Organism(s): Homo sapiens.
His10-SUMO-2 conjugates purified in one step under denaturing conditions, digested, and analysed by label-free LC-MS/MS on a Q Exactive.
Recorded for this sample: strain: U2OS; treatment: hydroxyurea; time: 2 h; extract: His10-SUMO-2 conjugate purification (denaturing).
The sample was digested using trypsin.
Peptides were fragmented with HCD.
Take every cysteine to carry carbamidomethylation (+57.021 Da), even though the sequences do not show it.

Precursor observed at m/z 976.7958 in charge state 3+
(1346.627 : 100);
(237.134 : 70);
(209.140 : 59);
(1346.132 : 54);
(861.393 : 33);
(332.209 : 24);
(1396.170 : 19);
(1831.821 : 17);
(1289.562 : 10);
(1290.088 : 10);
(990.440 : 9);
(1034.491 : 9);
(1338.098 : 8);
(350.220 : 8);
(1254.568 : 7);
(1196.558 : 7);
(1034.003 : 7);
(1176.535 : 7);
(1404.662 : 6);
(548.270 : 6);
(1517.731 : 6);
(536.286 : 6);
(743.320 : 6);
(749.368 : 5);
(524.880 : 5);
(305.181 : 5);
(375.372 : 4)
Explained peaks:
1346.627,y24 2+ iso1
237.134,b2
209.140,a2
1346.132,y24 2+
861.393,y8
332.209,b3-H2O
1289.562,y23 2+
990.440,y9
350.220,b3
1196.558,y21 2+
1034.003,b18 2+
1176.535,y11
1404.662,y13
548.270,y5
536.286,b5
305.181,y3
Possible identities:
  HVIADQEVMETNRVESVEPSENEASK at M+1 (85%)
Modifications: none
Formula: C120H195N35O48S
Share of listed intensity explained: 81%
Organism: Homo sapiens
Order not shown by the fragments: H1-V2, A4-D5, Q6-R13, V14-E15, S16-V17, P19-E21, N22-E23, A24-K26